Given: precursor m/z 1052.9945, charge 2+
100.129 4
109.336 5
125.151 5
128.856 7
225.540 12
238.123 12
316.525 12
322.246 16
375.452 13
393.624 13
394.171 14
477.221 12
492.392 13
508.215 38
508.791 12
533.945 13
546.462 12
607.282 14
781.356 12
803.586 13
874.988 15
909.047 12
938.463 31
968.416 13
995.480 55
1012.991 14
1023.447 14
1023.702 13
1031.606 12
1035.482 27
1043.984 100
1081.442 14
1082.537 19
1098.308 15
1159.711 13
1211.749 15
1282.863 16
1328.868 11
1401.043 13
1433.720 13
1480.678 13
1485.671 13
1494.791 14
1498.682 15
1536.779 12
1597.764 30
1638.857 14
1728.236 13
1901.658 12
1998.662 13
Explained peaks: 394.171 is y3 | 508.215 is y4 | 607.282 is y5 | 1082.537 is y9 | 1433.720 is y12 | 938.463 is y16^2 | 995.480 is y17^2 | 1023.447 is b9 | 1498.682 is b13 | 1597.764 is b14 | 1480.678 is b13-H2O | 1043.984 is parent-H2O^2
Putative peptide: DNHTGFHTLNFTLVNC(cam)SK
Match probability: 90%
Formula: C91H137N27O29S | Calculated mass: 2103.9796 Da | Precursor error: -2.5 ppm | Backbone bonds with an ion: 7 of 17 | Measured neutral mass: 2103.974 Da

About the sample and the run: For these spectra the fragmentation method was HCD. Material: synthetic peptides.